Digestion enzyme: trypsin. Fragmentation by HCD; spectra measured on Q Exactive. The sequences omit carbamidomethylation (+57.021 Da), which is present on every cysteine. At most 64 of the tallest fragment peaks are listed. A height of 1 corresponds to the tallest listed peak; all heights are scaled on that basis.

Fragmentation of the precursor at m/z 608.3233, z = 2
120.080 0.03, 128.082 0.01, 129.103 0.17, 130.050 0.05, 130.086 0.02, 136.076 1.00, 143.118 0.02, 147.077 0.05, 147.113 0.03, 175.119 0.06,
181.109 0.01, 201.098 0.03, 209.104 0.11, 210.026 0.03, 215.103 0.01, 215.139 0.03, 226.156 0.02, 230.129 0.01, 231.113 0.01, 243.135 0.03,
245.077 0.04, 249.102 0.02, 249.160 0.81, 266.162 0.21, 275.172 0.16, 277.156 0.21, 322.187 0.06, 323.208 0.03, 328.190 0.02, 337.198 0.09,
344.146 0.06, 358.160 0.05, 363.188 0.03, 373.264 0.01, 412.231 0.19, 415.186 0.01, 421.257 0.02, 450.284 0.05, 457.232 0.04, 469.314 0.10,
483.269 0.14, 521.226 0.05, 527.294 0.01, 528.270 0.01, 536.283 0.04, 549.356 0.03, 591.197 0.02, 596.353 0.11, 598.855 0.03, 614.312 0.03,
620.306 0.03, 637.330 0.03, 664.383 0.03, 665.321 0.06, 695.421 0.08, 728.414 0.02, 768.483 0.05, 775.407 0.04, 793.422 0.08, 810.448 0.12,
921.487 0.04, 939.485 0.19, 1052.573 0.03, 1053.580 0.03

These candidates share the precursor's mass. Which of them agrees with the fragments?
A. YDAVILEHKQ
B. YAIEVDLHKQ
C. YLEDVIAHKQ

C, YLEDVIAHKQ.

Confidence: 0.99
Matched peaks: imm(Y) 136.08; a2 249.16; int HK 266.16; b2 277.16; y3 412.23; y8 939.49; y2 275.17; y4 483.27; y7 810.45; y5 596.35; int AH 209.10; int AHK 337.20; y7-NH3 793.42; y6 695.42; int IAH 322.19; int EDV 344.15; y1-NH3 130.05; int LED 358.16; int IAHK 450.28; y1 147.08; b4 521.23; int ED 245.08; y8-H2O 921.49; int LEDV 457.23; int LE-CO 215.14; int LE 243.14; y9 isotope 1053.58; y9 1052.57; int DVI 328.19; int VIAH 421.26; int AH-CO 181.11; int DV 215.10